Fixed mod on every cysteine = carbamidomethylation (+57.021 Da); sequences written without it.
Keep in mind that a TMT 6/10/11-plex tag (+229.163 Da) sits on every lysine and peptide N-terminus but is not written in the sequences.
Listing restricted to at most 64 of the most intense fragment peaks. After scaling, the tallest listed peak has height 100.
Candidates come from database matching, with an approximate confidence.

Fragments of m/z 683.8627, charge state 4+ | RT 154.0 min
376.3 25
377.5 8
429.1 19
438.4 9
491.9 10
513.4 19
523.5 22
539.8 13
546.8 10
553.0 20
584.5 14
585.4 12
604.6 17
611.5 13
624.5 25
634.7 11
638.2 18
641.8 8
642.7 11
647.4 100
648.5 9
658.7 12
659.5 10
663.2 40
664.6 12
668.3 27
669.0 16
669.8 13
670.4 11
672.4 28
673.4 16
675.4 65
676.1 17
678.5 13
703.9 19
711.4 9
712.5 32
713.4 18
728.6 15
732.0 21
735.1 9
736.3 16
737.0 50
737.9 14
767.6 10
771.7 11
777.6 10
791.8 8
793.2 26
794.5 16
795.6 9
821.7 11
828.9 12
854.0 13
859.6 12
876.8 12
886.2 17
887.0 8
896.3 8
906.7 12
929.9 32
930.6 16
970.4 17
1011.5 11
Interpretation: not identified
Measured neutral mass: 2731.422 Da

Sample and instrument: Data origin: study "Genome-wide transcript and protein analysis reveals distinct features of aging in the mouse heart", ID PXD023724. Organism: Mus musculus. Experimental condition: strain: Diversity Outbred; material: heart; mixed in run: 10 mice of ages 6, 12 and 18 months, both sexes. Proteolysis was carried out with trypsin. Instrument: Orbitrap Fusion, CID. Low-resolution MS/MS; allow 0.5 m/z on fragment masses.